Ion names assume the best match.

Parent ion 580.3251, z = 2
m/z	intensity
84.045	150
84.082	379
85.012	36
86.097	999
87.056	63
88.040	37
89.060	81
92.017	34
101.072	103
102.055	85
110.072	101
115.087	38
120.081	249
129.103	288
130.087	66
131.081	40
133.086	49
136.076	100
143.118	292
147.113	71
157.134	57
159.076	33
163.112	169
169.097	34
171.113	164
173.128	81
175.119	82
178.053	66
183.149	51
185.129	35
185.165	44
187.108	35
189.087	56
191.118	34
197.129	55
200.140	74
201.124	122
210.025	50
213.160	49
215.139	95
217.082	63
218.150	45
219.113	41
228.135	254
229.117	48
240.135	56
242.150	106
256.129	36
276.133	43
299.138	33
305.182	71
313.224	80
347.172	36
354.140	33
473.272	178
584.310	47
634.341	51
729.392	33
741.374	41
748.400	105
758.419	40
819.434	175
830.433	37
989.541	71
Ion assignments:
84.045	imm(Q-17)
84.082	imm(K-17)
86.097	imm(L/I)
101.072	imm(Q)
120.081	imm(F)
129.103	y(1)-18
130.087	y(1)-17
131.081	internal AS-28
143.118	a(2)
147.113	y(1)
157.134	internal IA-28
159.076	internal AS
169.097	internal PA
171.113	b(2)
185.129	internal IA
191.118	internal AF-28
200.140	a(3)
201.124	y(2)-17
218.150	y(2)
219.113	internal AF
228.135	b(3)
242.150	internal GIA
256.129	internal PAS
276.133	internal FQ
305.182	y(3)
347.172	internal AFQ
473.272	y(5)
584.310	y(6)-17
748.400	y(7)
819.434	y(8)
989.541	y(10)
Assignment: AVGIAFQPASAK
Match probability: 99%
Not ruled out: none found
Modified residues: none; Formula: C53H86N14O15; Monoisotopic mass: 1158.6397 Da; Error: -3.5 ppm; Matched intensity: 69%; Observed mass: 1158.636 Da; Order taken from the database: A1-V2, F6-Q7, P8-A9

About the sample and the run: Protease for the digest: trypsin. Tandem mass spectra were obtained on Q Exactive HF by means of HCD fragmentation.